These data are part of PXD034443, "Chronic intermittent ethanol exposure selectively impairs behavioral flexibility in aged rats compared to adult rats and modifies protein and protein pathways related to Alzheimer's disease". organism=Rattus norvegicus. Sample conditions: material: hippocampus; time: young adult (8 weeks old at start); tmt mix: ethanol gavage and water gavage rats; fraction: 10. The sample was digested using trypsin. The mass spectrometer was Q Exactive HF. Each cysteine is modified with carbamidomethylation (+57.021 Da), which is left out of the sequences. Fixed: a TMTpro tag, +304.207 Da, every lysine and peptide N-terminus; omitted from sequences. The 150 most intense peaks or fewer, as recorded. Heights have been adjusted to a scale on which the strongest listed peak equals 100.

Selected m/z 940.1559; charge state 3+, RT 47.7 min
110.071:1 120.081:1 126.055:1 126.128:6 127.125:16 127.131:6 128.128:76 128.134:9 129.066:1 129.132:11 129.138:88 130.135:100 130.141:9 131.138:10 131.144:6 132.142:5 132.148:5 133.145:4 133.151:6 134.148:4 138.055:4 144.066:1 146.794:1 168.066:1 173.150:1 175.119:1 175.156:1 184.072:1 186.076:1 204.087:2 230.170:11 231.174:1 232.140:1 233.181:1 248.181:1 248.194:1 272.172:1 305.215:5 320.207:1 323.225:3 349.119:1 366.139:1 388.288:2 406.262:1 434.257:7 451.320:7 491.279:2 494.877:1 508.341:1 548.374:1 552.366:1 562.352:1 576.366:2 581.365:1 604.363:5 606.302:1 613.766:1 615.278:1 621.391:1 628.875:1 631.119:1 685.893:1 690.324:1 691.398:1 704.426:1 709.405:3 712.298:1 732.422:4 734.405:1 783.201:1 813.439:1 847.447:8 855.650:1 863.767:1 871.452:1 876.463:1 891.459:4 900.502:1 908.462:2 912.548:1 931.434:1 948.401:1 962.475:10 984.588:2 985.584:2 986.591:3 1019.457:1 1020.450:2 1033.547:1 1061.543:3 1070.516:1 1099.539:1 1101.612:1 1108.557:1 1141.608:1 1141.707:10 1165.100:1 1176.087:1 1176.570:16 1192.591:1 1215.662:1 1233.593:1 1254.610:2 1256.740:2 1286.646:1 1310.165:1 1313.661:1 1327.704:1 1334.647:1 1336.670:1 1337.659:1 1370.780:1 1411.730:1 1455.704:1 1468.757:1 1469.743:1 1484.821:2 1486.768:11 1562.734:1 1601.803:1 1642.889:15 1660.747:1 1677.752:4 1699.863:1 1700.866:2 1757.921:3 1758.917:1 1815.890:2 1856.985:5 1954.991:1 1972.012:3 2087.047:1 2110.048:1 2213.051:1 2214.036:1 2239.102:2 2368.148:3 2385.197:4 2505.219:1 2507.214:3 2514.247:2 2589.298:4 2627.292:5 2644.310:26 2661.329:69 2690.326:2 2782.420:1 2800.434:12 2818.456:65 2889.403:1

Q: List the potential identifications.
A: EGLQDDVDGTNNDKEEK - high, 99%

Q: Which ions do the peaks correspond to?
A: 451.32 [y1] | 709.41 [y3] | 1141.71 [y4] | 1256.74 [y5] | 628.88 [y5++] | 1370.78 [y6] | 685.89 [y6++] | 1484.82 [y7] | 1642.89 [y9] | 1757.92 [y10] | 1856.99 [y11] | 1972.01 [y12] | 2087.05 [y13] | 2385.20 [y16] | 434.26 [b1] | 491.28 [b2] | 604.36 [b3] | 732.42 [b4] | 847.45 [b5] | 962.48 [b6] | 1061.54 [b7] | 1176.57 [b8] | 1233.59 [b9] | 1334.65 [b10] | 1562.73 [b12] | 1677.75 [b13] | 2110.05 [b14] | 2239.10 [b15] | 2368.15 [b16] | 562.35 [y2-H2O] | 691.40 [y3-H2O] | 734.41 [y7-NH3++] | 813.44 [y9-NH3++] | 1954.99 [y12-NH3] | 1099.54 [y14-NH3++] | 406.26 [a1] | 576.37 [a3] | 704.43 [a4] | 1033.55 [a7] | 2818.46 [p] | 305.22 [cleaved tag] | 126.13 [reporter ion] | 127.13 [reporter ion] | 127.13 [reporter ion] | 128.13 [reporter ion] | 128.13 [reporter ion] | 129.13 [reporter ion] | 129.14 [reporter ion] | 130.14 [reporter ion] | 130.14 [reporter ion] | 131.14 [reporter ion] | 131.14 [reporter ion] | 132.14 [reporter ion] | 132.15 [reporter ion] | 133.15 [reporter ion] | 133.15 [reporter ion] | 134.15 [reporter ion] | 1758.92 [y10 13C]

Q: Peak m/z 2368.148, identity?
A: m/z 2368.148 is due to b16, that is, the first 16 residues (EGLQDDVDGTNNDKEE), charge 1+.

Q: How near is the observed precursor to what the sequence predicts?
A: The calculated m/z is 940.1556, so the error is +0.3 ppm.

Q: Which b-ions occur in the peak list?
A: b1, b2, b3, b4, b5, b6, b7, b8, b9, b10, b12, b13, b14, b15 and b16.

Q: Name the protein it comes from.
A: Solute carrier organic anion transporter family member 1A5 (Slco1a5, O88397), residues 273 to 289 (other genes whose proteins hold it: 1).